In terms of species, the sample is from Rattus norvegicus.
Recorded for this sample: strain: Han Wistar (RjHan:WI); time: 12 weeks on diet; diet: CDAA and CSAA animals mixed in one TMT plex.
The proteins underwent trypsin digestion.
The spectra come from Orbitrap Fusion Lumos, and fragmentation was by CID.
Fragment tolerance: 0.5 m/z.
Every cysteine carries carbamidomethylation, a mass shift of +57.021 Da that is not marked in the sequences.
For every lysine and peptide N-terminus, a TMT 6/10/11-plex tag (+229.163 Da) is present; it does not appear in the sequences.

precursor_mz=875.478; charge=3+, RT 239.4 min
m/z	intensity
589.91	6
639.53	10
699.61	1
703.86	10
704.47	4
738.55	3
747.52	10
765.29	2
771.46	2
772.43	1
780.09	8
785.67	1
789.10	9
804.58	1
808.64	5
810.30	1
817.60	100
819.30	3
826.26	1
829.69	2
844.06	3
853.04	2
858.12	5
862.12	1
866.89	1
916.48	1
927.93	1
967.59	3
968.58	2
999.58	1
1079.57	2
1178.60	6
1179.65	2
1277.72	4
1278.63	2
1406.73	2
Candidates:
* LLEEEGVSLSELEPVPLDGLTR, probability 60%
Measured neutral mass: 2623.412 Da
Marked peaks: b21+++ = 817.60; y13-H2O++ = 704.47; y9+ = 967.59; y7+ = 771.46; y7+ isotope = 772.43